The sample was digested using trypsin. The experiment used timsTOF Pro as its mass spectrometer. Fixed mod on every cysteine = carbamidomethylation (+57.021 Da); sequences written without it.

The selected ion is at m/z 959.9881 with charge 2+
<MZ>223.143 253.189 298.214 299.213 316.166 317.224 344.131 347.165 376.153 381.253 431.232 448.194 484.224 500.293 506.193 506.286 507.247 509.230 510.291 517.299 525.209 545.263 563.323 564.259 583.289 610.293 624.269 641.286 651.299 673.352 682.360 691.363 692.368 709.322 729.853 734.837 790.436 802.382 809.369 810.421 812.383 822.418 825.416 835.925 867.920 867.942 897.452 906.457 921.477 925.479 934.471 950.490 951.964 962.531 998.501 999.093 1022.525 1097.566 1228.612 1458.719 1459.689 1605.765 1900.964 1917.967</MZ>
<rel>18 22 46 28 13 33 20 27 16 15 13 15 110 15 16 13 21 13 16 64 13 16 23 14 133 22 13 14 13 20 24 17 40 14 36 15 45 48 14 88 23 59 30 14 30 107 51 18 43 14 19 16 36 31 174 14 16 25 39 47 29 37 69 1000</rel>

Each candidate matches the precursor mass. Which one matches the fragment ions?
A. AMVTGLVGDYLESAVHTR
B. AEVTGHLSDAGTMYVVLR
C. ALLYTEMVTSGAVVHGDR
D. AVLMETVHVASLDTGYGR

Answer C: ALLYTEMVTSGAVVHGDR.

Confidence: confident
What each peak is: b3 (298.214) | y3 (347.165) | y4 (484.224) | int(LYTE) (507.247) | y5 (583.289) | b6-H2O (673.352) | y6 (682.360) | b6 (691.363) | y14²⁺ (729.853) | y15-H2O²⁺ (802.382) | y8 (810.421) | b7 (822.418) | y16²⁺ (867.920) | y9 (897.452) | b8 (921.477) | y10 (998.501) | b9 (1022.525) | y11 (1097.566) | y12 (1228.612) | y14 (1458.719)